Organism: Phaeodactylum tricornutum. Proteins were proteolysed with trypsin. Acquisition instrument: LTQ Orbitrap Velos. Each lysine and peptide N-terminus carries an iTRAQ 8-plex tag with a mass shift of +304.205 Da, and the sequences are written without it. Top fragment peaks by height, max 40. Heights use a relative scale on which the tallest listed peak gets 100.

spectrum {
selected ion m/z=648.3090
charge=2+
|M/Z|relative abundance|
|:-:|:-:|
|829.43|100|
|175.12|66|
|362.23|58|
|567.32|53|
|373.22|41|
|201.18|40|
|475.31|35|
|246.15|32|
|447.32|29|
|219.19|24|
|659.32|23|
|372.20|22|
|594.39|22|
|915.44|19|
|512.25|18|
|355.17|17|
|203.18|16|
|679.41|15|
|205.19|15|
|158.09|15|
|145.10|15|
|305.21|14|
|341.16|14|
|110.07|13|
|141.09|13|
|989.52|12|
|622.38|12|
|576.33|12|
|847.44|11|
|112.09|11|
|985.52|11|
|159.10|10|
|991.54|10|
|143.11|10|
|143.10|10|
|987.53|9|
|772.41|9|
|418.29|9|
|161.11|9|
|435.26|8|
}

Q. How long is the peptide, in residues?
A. 9 residues long.

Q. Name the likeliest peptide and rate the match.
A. GLFGM(ox)GS(ph)AR (prob. 0.99)

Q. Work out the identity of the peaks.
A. 112.09 [immonium R-NH3], 158.09 [y1-NH3], 175.12 [y1], 246.15 [y2], 305.21 [tag ion], 362.23 [b1], 372.20 [y4-H3PO4], 447.32 [a2], 475.31 [b2], 594.39 [a3], 622.38 [b3], 679.41 [b4]

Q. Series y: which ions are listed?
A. y1 and y2.

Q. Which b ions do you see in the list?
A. b1, b2, b3 and b4.